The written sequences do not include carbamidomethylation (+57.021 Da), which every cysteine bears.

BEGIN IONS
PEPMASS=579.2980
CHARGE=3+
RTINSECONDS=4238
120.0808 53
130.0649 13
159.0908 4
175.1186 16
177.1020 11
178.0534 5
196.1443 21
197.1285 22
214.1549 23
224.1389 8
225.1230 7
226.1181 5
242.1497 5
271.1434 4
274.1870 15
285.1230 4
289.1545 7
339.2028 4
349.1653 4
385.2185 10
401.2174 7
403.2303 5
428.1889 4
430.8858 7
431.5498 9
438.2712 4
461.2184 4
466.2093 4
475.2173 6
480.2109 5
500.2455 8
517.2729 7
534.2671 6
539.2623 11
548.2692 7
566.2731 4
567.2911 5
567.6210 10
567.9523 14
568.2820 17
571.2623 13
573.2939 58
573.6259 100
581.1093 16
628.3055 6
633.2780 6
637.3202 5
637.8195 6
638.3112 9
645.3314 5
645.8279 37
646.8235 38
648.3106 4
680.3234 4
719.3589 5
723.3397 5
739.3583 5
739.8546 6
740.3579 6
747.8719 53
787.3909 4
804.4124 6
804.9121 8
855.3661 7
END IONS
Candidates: not identified
Neutral mass: 1734.872 Da

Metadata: The sample was taken from Synechocystis sp. PCC 6803 substr. GT-S. Sample details: treatment: BS3 chemical cross-linking. Peptides were produced with trypsin as the protease. Instrument for these spectra: Q Exactive HF.